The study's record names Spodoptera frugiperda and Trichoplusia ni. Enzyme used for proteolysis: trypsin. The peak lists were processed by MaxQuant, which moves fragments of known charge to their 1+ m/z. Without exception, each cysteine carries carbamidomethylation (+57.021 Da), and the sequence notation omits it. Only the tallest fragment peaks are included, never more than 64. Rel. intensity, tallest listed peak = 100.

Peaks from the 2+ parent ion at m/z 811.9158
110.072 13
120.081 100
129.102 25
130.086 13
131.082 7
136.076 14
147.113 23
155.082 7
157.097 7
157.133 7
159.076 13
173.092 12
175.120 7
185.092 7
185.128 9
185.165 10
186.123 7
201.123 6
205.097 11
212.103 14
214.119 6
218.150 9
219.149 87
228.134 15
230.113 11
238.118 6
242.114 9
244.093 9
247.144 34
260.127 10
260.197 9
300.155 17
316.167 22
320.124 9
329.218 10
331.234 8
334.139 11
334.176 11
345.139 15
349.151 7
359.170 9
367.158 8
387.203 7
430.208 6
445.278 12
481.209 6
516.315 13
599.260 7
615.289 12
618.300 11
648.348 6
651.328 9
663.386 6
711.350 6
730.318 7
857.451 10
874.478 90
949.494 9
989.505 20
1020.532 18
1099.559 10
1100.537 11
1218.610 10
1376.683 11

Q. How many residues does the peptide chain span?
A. Length: 15 residues.

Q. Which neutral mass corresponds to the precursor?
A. Result 1621.817 Da; calc: (m/z − 1.00728) × 2.

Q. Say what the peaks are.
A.
imm(F)	120.08
y1-H2O	129.10
y1-NH3	130.09
SA-CO internal	131.08
y1	147.11
AT-H2O internal	155.08
AL-CO internal	157.13
SA internal	159.08
AT internal	173.09
AL internal	185.13
PN internal	212.10
a2	219.15
TQ internal	230.11
SAT-H2O internal	242.11
QD internal	244.09
b2	247.14
SAT internal	260.13
y2	260.20
b3-H2O	316.17
y3	331.23
b3	334.18
TQD internal	345.14
PNF internal	359.17
b4-H2O	387.20
PNFA internal	430.21
y4	445.28
y5	516.32
PNFANA internal	615.29
y6	663.39
y8-NH3	857.45
y8	874.48
y9	989.51
y10-H2O	1099.56
y10-NH3	1100.54
y11	1218.61
y13	1376.68

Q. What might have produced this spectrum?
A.
1. FVSATQDPNFANALK [0.99]

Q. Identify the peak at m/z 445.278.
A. That's y4 at m/z 445.278, in other words the last 4 residues (NALK), charge 1+.

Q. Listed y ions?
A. y1, y2, y3, y4, y5, y6, y8, y9, y11 and y13.

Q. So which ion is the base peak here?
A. The ion observed at m/z 120.081 is imm(F). It represents the immonium ion of phenylalanine.

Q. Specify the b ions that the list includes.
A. b2 and b3.